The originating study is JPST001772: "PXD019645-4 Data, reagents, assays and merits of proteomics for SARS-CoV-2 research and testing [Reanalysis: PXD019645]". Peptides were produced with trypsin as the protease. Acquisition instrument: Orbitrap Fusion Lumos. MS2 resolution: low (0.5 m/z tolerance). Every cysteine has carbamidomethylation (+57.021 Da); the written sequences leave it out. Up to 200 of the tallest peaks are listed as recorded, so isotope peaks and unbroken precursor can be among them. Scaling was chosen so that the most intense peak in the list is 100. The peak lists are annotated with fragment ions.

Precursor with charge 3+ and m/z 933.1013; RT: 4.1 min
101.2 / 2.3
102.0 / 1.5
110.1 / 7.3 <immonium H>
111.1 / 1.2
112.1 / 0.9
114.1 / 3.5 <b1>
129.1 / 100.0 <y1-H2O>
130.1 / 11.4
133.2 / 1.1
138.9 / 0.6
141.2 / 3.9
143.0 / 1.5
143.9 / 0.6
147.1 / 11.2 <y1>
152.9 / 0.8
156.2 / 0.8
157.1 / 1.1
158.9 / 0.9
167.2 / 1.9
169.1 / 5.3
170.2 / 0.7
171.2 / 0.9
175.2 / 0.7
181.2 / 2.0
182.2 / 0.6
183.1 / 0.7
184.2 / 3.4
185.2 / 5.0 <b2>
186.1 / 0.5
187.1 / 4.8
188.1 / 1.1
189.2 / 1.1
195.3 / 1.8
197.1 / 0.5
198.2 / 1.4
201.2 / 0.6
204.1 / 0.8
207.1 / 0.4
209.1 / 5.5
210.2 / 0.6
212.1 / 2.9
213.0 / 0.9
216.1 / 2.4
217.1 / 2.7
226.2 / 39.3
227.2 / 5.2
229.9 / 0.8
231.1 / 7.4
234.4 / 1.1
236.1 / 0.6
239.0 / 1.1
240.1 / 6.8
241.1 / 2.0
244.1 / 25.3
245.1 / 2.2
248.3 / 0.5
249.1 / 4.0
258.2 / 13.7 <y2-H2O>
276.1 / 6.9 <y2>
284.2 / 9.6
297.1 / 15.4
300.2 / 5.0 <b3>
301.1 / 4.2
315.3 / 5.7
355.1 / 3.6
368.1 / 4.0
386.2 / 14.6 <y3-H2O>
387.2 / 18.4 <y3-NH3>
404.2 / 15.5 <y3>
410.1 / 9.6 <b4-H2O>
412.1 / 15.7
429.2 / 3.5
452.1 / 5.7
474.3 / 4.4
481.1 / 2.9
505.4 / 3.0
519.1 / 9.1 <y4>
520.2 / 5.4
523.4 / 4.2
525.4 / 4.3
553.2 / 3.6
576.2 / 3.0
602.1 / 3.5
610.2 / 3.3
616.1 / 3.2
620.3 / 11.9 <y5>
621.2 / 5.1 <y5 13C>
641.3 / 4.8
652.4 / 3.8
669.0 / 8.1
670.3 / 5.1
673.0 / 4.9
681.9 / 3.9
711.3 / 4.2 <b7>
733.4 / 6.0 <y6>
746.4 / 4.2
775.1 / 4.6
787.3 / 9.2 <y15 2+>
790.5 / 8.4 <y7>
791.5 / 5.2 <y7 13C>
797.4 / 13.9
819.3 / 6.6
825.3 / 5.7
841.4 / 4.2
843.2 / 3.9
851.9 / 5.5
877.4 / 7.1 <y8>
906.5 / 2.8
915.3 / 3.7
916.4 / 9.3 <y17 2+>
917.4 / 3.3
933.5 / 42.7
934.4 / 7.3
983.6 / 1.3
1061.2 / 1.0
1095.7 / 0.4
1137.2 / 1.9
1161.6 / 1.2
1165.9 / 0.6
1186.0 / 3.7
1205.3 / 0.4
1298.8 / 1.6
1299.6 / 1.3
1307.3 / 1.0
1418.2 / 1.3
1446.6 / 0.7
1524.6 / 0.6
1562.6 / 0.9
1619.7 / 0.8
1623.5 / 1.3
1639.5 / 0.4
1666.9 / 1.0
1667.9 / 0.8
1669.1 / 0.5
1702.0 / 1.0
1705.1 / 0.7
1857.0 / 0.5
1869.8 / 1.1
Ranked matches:
1. [+42.0106]-AADKPADQGAEKHEGTGQSSGITDQEK (0.99)
Chemical formula: C113H181N35O48; Calculated monoisotopic mass: 2796.2798 Da; Observed mass: 2796.282 Da; Residues the ladder does not order: K4-D7, Q8-A10, E11-K12, H13-S19